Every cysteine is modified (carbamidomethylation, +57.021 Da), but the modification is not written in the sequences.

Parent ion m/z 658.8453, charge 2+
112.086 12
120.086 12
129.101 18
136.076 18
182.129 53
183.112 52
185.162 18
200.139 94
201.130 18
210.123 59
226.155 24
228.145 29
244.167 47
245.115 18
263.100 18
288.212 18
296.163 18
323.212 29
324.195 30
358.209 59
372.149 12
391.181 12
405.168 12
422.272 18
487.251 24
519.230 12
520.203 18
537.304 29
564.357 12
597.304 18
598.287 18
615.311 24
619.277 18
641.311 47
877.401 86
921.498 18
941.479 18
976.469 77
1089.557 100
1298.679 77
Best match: QVLVDFQENPK (prob. 99%)
Mods: none
Explained intensity: 62%
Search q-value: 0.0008
From protein: Hsp70-Hsp90 organizing protein 3-like (LOC101494428, A0A1S2YXU4)
Position in protein: 545-555
Order not fixed by the main ion series: Q1-V2, D5-F6, P10-K11
Fragment matches: y9 = 1089.557 | a2 = 200.139 | y7 = 877.401 | y8 = 976.469 | b2-H2O = 210.123 | y3 = 358.209 | y2 = 244.167 | b3-NH3 = 324.195 | b3-H2O = 323.212 | b5-H2O = 537.304 | y2-H2O = 226.155 | y4 = 487.251 | y5 = 615.311 | y1-H2O = 129.101 | b4-H2O = 422.272 | int(DFQE) = 520.203 | y5-H2O = 597.304 | y5-NH3 = 598.287 | b8-H2O = 941.479 | int(QEN) = 372.149

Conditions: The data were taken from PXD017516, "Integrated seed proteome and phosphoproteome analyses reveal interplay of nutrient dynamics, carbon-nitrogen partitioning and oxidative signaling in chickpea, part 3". The origin of the sample is Cicer arietinum. Phenol extraction with methanolic ammonium acetate precipitation, TFE-based in-solution trypsin digestion, TiO2 phosphopeptide enrichment; LC-MS/MS on TripleTOF 6600. Enzymatic digestion was performed using trypsin. Instrument of acquisition: TripleTOF 6600.